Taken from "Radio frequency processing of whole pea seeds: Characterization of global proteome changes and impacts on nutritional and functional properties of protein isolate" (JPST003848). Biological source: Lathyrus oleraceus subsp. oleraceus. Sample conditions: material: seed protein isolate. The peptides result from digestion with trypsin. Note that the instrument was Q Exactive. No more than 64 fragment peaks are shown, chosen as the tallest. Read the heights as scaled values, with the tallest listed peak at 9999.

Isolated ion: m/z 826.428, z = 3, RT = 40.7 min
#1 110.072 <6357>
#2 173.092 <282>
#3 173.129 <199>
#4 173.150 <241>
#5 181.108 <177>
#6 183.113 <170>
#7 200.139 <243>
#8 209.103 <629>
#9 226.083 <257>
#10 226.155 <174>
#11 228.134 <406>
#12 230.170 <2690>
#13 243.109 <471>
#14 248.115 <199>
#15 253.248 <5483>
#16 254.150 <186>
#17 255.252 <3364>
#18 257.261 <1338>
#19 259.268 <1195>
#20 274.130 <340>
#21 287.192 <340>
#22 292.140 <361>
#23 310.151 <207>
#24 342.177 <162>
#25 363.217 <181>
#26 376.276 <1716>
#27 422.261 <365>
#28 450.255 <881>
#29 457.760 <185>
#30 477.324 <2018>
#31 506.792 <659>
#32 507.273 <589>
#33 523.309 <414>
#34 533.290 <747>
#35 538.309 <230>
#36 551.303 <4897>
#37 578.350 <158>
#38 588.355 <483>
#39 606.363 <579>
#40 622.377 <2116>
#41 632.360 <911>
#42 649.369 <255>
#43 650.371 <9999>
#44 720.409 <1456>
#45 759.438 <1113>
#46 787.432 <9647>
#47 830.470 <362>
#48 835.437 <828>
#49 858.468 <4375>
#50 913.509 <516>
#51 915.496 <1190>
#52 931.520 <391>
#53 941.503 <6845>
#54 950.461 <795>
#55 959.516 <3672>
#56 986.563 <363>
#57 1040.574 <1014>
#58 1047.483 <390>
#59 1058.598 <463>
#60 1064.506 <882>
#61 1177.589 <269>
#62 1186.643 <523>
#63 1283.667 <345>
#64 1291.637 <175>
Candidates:
1. [+229.1629]-GYTVHATVQNLNDDNETK[+229.1629] 0.99
Chemical formula: C100[13C]8H171N27[15N]2O37
Monoisotopic mass: 2476.2600 Da
Matched intensity: 80%
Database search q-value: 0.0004
Organism: Pisum sativum
Measured neutral mass: 2476.262 Da
Order taken from the database: V8-Q9
Fragment assignments: y1 376.28; y2 477.32; y3 606.36; y4 720.41; y5 835.44; y6 950.46; y7 1064.51; y8 1177.59; y9 1291.64; b1 287.19; b2 450.26; b3 551.30; b4 650.37; b5 787.43; b6 858.47; b7 959.52; b9 1186.64; y3-H2O 588.36; y7-NH3 1047.48; b3-H2O 533.29; b4-H2O 632.36; b7-H2O 941.50; b8-H2O 1040.57; b10-NH3 1283.67; a2 422.26; a3 523.31; a4 622.38; a5 759.44; a6 830.47; a7 931.52; int AT 173.09; int HA-CO 181.11; int VQ-CO 200.14; int HA 209.10; int VQ 228.13; int QN 243.11; int HAT-H2O 292.14; int HAT 310.15; int VQN 342.18; Imm-H 110.07; whole tag 230.17